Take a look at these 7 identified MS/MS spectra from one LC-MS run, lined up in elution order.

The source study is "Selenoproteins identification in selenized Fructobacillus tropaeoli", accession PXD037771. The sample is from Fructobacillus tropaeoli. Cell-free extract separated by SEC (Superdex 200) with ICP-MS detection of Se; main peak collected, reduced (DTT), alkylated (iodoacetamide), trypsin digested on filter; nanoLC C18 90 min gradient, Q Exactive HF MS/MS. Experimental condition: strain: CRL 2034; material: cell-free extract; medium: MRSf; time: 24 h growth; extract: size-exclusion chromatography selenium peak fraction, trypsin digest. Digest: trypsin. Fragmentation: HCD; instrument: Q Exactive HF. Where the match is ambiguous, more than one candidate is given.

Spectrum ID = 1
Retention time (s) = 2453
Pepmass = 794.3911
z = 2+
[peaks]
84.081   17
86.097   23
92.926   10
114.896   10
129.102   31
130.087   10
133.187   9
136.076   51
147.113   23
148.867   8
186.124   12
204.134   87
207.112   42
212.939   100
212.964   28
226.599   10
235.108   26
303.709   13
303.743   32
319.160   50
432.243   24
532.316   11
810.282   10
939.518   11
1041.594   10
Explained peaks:
204.134	y2
136.076	imm. Y
319.160	y3
207.112	a2
129.102	y1-H2O
235.108	b2
432.243	y4
86.097	imm. L/I
147.113	y1
84.081	imm. K-NH3
186.124	y2-H2O
939.518	y9
130.087	y1-NH3
Likeliest peptide: YAGGDNAGHTLVIDGK 90%
Chemical formula: C68H106N20O24; Share of listed intensity explained: 62%; Protein: Adenylosuccinate synthetase (purA, A0ABN9YI06); Precursor neutral mass: 1586.768 Da

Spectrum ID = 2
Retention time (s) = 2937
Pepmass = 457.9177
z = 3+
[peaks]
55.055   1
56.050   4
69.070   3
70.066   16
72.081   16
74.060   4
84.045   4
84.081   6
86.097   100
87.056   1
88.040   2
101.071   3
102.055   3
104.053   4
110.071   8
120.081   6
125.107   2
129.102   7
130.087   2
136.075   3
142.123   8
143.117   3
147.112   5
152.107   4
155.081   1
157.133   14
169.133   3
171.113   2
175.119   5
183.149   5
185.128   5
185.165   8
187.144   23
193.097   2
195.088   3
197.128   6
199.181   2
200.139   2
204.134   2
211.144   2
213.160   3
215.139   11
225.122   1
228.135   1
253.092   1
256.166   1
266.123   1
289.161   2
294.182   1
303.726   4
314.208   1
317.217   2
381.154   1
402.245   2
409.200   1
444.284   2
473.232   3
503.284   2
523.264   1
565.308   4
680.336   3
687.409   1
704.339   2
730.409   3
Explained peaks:
86.097	imm. L/I
187.144	a2
72.081	imm. V
215.139	b2
110.071	imm. H
185.165	internal IV-CO
197.128	b2-H2O
175.119	y1
565.308	y4
74.060	imm. T
680.336	y5
136.075	imm. Y
143.117	internal VA-CO
213.160	internal IV
473.232	y8++
195.088	internal GH
88.040	imm. D
171.113	internal VA
402.245	y3
289.161	y2
200.139	internal LN-CO
409.200	y6++
228.135	internal LN
266.123	internal AGH
87.056	imm. N
381.154	internal AGHD
253.092	internal HD
314.208	internal TIV
Likeliest peptide: LTIVAGHDYLNR 99%
Chemical formula: C61H98N18O18; Share of listed intensity explained: 62%; Protein: HPr kinase/phosphorylase (hprK, A0A3F3H8E9); Precursor neutral mass: 1370.731 Da

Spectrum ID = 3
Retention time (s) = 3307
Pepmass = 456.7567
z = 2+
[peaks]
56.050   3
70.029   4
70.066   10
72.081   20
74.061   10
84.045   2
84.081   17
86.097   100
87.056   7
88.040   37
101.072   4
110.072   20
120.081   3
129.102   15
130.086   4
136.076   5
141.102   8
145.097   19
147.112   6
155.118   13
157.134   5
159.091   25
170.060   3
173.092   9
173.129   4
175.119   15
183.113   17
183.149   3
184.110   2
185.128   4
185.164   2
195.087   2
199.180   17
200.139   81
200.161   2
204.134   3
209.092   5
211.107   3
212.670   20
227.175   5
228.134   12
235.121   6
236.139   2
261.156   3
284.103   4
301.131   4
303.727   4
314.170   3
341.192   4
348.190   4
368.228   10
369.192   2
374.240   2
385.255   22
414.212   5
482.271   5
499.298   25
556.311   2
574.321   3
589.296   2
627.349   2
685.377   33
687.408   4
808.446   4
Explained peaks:
86.097	imm. L/I
200.139	a2
685.377	y5
159.091	imm. W
499.298	y4
385.255	y3
175.119	y1
228.134	b2
70.066	imm. P
368.228	y3-NH3
87.056	a1
482.271	y4-NH3
414.212	b3
301.131	internal WN
211.107	b2-NH3
Likeliest peptide: NLWNPIR 95%
Chemical formula: C42H65N13O10; Share of listed intensity explained: 51%; Protein: Glutamate--tRNA ligase (gltX, A0ABM9N0E0); Precursor neutral mass: 911.499 Da

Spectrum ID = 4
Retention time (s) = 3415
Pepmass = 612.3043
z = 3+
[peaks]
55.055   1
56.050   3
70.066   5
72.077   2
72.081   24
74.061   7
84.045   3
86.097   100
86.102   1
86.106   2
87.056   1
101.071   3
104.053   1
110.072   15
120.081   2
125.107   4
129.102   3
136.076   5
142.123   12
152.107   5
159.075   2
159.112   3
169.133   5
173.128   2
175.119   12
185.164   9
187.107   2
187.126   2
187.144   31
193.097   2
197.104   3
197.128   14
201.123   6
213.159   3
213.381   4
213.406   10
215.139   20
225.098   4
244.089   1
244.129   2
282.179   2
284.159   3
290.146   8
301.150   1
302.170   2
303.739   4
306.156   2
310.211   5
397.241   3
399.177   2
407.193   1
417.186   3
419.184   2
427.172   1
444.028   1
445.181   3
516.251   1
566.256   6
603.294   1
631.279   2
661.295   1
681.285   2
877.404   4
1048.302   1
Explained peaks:
86.097	imm. L/I
187.144	a2
72.081	imm. V
215.139	b2
110.072	imm. H
197.128	b2-H2O
175.119	y1
290.146	y2
74.061	imm. T
566.256	y4
201.123	internal LS
310.211	b3-H2O
136.076	imm. Y
70.066	imm. P
877.404	y7
225.098	internal SH
445.181	internal GYSH
284.159	internal TLS-H2O
84.045	imm. E-H2O
159.112	internal SV-CO
397.241	b4-H2O
197.104	internal SH-CO
173.128	internal LS-CO
187.107	internal SV
302.170	internal TLS
244.129	internal SVG
681.285	y5
419.184	y3
120.081	imm. F
661.295	y11++
407.193	internal SVGY
Likeliest peptide: LTLSVGYSHPVDFEDR 99%
Chemical formula: C82H123N21O27; Share of listed intensity explained: 76%; Protein: Large ribosomal subunit protein uL6 (rplF, A0ABN9YWA8); Precursor neutral mass: 1833.891 Da

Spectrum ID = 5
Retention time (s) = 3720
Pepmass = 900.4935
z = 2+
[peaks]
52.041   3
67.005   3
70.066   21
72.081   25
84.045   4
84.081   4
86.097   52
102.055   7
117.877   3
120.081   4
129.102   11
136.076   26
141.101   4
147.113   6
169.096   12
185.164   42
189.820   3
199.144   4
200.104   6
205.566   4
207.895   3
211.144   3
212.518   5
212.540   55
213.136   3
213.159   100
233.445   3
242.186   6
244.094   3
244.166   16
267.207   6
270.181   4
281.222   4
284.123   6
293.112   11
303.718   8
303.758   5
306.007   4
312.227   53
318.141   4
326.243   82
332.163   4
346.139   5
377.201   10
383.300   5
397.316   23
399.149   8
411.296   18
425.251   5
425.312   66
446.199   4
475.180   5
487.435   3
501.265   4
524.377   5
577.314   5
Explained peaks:
213.159	b2
326.243	b3
425.312	b4
312.227	internal VIV
86.097	imm. L/I
185.164	a2
136.076	imm. Y
72.081	imm. V
397.316	a4
70.066	imm. P
411.296	internal VIVV
244.166	y2
169.096	internal PA
129.102	y1-H2O
102.055	imm. E
147.113	y1
524.377	b5
84.081	imm. K-NH3
84.045	imm. E-H2O
141.101	internal PA-CO
199.144	internal VV
244.094	internal NE
211.144	internal LP
Likeliest peptide: LVIVVPAYNEEESLPK 90%
Chemical formula: C83H134N18O26; Share of listed intensity explained: 73%; Protein: Glycosyltransferase involved in cell wall bisynthesis (WcaA) (R53137_KAKDMLNK_00483, A0ABN9YRE6); Precursor neutral mass: 1798.972 Da

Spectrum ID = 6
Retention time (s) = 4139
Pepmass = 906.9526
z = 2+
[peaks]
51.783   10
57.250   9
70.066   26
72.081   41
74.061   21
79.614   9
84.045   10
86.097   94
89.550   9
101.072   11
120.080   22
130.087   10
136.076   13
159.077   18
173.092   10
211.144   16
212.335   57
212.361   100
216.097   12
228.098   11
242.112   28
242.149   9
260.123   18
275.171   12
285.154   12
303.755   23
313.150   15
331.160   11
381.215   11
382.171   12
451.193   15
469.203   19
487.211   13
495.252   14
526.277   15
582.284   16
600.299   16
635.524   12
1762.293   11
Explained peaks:
86.097	imm. L/I
72.081	imm. V
242.112	b3-H2O
70.066	imm. P
120.080	imm. F
74.061	a1
260.123	b3
159.077	b2
211.144	internal LP
600.299	b7-H2O
313.150	b4-H2O
526.277	y4
487.211	b6-H2O
331.160	b4
173.092	internal TA
Likeliest peptide: TGTASSLPLMVNDFGFR 90%
Chemical formula: C80H125N21O25S; Share of listed intensity explained: 46%; Protein: Nicotinamide phosphoribosyltransferase (FTRO_0012270, A0A3F3GWP9); Precursor neutral mass: 1811.891 Da

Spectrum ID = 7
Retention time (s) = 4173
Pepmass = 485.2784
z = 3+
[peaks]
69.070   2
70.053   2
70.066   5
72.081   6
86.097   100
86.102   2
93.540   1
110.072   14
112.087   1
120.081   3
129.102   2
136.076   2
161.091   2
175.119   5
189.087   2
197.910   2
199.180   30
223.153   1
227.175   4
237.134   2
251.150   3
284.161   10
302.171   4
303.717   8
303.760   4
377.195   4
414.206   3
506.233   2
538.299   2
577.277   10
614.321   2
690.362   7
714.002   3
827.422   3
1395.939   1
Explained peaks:
86.097	imm. L/I
199.180	a2
110.072	imm. H
577.277	y5
284.161	internal ITS-H2O
690.362	y6
72.081	imm. V
175.119	y1
302.171	internal ITS
227.175	b2
377.195	y3
251.150	internal HL
827.422	y7
414.206	y7++
189.087	internal TS
237.134	internal VH
161.091	internal TS-CO
614.321	y11++
506.233	y4
223.153	internal HL-CO
112.087	imm. R-NH3
Likeliest peptide: LITSLVHLAEAMR 99%
Chemical formula: C64H112N18O18S; Share of listed intensity explained: 85%; Protein: 2-dehydropantoate 2-reductase (FTRO_0070590, A0A3F3H0X3); Precursor neutral mass: 1452.813 Da